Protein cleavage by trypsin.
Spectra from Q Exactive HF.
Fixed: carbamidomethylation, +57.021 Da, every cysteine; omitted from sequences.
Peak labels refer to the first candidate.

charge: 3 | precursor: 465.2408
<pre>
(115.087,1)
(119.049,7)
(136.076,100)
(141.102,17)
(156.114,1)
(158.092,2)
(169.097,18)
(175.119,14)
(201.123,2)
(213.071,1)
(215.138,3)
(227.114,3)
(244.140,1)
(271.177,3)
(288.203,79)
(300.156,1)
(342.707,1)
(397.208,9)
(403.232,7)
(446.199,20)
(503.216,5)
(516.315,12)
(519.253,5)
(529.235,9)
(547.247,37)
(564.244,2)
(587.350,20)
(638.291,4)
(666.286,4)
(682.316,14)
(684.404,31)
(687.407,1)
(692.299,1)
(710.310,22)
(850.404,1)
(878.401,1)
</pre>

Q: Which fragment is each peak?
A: 136.076 is imm(Y), 288.203 is y2, 547.247 is b5, 684.404 is y6, 710.310 is b6, 587.350 is y5, 446.199 is b4, 169.097 is internal PA, 141.102 is internal PA-CO, 682.316 is a6, 175.119 is y1, 516.315 is y4, 529.235 is b5-H2O, 397.208 is internal PAID, 403.232 is y3, 519.253 is a5, 271.177 is y2-NH3, 227.114 is b2-NH3, 158.092 is y1-NH3, 244.140 is b2, 342.707 is y6++, 850.404 is a8, 300.156 is internal AID, 692.299 is b6-H2O, 878.401 is b8

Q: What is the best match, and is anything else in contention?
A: SRSDTYPAIDIR (near certain, 99%)

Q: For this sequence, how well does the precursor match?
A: The calculated m/z comes out at 465.2405, for an error of +0.6 ppm.

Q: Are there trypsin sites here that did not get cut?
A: 1; cleavage was missed after R2.

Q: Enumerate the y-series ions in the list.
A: y1, y2, y3, y4, y5 and y6.